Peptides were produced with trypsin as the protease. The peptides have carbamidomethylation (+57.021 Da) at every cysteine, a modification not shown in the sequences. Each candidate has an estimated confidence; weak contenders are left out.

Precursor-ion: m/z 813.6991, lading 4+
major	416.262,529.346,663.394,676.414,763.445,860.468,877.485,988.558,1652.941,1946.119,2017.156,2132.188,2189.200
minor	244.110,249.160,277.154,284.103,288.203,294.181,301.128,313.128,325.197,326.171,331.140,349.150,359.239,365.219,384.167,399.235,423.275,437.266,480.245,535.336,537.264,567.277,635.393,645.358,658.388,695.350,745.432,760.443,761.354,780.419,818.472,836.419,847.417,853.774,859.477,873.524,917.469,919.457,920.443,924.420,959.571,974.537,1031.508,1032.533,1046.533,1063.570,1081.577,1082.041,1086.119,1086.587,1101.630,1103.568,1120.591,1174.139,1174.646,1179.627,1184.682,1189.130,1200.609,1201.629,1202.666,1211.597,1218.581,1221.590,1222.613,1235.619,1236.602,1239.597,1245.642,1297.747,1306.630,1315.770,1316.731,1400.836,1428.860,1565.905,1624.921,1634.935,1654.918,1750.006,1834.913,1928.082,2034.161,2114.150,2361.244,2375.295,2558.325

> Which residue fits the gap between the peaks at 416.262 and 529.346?
Spacing 113.084 -> leucine or isoleucine (L/I), residue mass 113.084.

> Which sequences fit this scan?
APRPLQPLDLTLLHSPPVADGWNSFLGAIR [near certain]

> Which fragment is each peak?
y(2) (288.203) | y(3) (359.239) | y(4) (416.262) | y(5) (529.346) | y(6) (676.414) | y(7) (763.445) | y(8) (877.485) | y(9) (1063.570) | y(10) (1120.591) | y(11) (1235.619) | y(12) (1306.630) | b(3) (325.197) | b(5) (535.336) | b(6) (663.394) | b(7) (760.443) | b(8) (873.524) | b(8)^2 (437.266) | b(9) (988.558) | b(10) (1101.630) | b(12) (1315.770) | b(12)^2 (658.388) | b(13) (1428.860) | b(14) (1565.905) | b(15) (1652.941) | b(16) (1750.006) | b(18) (1946.119) | b(19) (2017.156) | b(20) (2132.188) | b(21) (2189.200) | b(22) (2375.295) | y(4)-17 (399.235) | y(7)-18 (745.432) | y(8)-18 (859.477) | y(8)-17 (860.468) | y(9)-17 (1046.533) | y(10)-17 (1103.568) | y(11)-17 (1218.581) | y(22)-18 (2361.244) | b(11)-18 (1184.682) | b(12)-18 (1297.747) | b(15)-18 (1634.935) | b(15)-17^2 (818.472) | b(18)-18 (1928.082) | b(20)-18 (2114.150) | b(21)-18^2 (1086.119) | b(21)-17^2 (1086.587) | b(22)-17^2 (1179.627) | b(24)-18 (2558.325) | internal-GW (244.110) | internal-PPV (294.181) | internal-WN (301.128) | internal-PLD (326.171) | internal-NSF-18 (331.140) | internal-NSF (349.150) | internal-PPVA (365.219) | internal-PPVAD (480.245) | internal-PPVADG (537.264)

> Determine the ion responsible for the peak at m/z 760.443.
m/z 760.443 is labelled b(7), which refers to the first 7 residues (APRPLQP), charge 1+.

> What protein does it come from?
Carboxymuconolactone decarboxylase-like domain-containing protein (SMACR_06509, A0A8S8ZHJ2), residues 183 to 212.

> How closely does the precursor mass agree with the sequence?
Using the theoretical m/z of 813.6977, one obtains an error of +1.8 ppm.